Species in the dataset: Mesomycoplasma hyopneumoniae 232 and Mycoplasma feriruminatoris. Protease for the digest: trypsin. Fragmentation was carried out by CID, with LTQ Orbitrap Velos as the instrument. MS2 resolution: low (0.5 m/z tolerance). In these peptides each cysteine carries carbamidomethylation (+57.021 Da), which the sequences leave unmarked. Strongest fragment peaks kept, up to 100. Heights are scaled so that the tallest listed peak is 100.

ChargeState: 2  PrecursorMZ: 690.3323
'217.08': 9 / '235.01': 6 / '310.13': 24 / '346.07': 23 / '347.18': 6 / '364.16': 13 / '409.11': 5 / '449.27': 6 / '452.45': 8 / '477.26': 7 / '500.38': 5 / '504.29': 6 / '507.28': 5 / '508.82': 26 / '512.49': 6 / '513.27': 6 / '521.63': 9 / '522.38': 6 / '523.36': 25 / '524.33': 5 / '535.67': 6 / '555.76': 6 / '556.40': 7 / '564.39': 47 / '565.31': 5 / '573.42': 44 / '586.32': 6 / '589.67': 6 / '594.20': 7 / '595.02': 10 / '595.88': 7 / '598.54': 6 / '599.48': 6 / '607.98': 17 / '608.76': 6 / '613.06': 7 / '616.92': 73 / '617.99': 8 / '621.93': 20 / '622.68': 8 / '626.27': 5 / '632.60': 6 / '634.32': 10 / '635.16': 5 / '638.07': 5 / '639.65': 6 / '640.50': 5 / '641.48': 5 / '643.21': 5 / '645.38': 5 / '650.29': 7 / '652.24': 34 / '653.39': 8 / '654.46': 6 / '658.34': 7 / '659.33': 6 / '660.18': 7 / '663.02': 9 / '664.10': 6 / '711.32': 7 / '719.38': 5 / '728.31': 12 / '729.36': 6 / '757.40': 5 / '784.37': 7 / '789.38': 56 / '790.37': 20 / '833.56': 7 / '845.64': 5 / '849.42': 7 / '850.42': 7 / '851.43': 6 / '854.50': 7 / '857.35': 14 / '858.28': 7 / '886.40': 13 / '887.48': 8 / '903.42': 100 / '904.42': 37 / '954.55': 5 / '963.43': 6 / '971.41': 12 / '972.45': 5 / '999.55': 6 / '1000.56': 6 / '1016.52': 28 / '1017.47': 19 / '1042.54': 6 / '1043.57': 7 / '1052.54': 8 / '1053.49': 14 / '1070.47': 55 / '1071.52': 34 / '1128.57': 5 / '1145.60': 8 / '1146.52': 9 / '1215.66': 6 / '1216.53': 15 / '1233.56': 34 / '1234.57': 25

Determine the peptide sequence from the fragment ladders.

The precursor m/z of 690.3323 at charge 2+ translates to a neutral mass of 1378.650 Da.

y series | from C-terminus | start H2O + H+ (19.018):
y2 310.13: +291.11 = tentatively C(+57.02) + M, or K/Q + Y, order unknown
y4 523.36: +213.23 = tentatively G + R, or N + V, order unknown
y5 652.24: +128.88 = E
y6 789.38: +137.14 = H
y7 903.42: +114.04 = N
y8 1016.52: +113.10 = L/I
y9 1145.60: +129.08 = E
Step from the final y ion to the whole peptide (MH+): 234.06 = tentatively A + Y, or F + S, or H + P, or M(+15.99) + S, order unknown

We read the b series from the N-terminus, starting from a proton (1.007):
b2 235.01: +234.00 = tentatively A + Y, or F + S, or H + P, or M(+15.99) + S, order unknown
b3 364.16: +129.15 = E
b4 477.26: +113.10 = L/I
b6 728.31: +251.05 = tentatively H + N, order unknown
b7 857.35: +129.04 = E
b8 971.41: +114.06 = N
b9 1070.47: +99.06 = V
b10 1233.56: +163.09 = Y
From the last b ion to the whole peptide (MH+, less water): 128.09 = K/Q

The steps fix [234.00 Da]ELNHENVY(K/Q), where a mass stands for residues that they leave open. Leu and Ile weigh the same, so both are written L.

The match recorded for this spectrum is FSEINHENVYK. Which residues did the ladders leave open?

The gap of 234.00 is FS, calculated 234.100.
The whole peptide comes to 1378.652 Da, against 1378.650 measured.

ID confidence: near certain, 99%
Fragment annotation:
y7: 903.42
y10^2+: 616.92
y6: 789.38
b9: 1070.47
y9-H2O^2+: 564.39
y9^2+: 573.42
y7 M+1: 904.42
b9 M+1: 1071.52
y5: 652.24
b10: 1233.56
y8: 1016.52
y8^2+: 508.82
y4: 523.36
b10 M+1: 1234.57
y2: 310.13
b3-H2O: 346.07
y6 M+1: 790.37
y8 M+1: 1017.47
y10-H2O^2+: 607.98
b10-NH3: 1216.53
b7: 857.35
b9-NH3: 1053.49
y7-NH3: 886.40
b3: 364.16
b6: 728.31
b8: 971.41
y5-H2O: 634.32
b2-H2O: 217.08
y7-NH3 M+1: 887.48
b9-H2O: 1052.54
y9: 1145.60
y5 M+1: 653.39
b6-NH3: 711.32
b7 M+1: 858.28
b4: 477.26
b2: 235.01
a4: 449.27
b6 M+1: 729.36
y8-NH3: 999.55
y9-NH3: 1128.57
y5-H2O M+1: 635.16
y4 M+1: 524.33
b8 M+1: 972.45